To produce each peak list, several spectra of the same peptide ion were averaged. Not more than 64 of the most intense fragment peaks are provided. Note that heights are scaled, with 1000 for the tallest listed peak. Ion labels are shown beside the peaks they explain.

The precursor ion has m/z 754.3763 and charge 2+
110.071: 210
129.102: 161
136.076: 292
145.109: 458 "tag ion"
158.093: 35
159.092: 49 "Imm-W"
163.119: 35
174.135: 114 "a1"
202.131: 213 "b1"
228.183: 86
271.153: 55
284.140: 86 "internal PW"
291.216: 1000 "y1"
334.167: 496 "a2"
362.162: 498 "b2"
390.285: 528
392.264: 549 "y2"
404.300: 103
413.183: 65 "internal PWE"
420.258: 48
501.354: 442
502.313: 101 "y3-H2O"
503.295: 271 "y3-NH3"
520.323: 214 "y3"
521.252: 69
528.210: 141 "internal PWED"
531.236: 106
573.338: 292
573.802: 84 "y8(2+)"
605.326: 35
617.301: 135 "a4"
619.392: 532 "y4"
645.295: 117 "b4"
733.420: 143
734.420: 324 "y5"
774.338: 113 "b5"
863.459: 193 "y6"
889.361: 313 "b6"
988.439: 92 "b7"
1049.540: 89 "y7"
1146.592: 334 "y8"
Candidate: [iTRAQ4plex]-GC[Carbamidomethyl]PWEDVQTK[iTRAQ4plex]
Certainty: very strong, 99%
Elemental formula: C60[13C]6H102N16[15N]2O20S
Share of listed intensity explained: 71%
Bond coverage: 9 of 9
Stretches of unproven order: none

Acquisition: The sample was obtained from Plasmodium falciparum. Acquired with HCD fragmentation.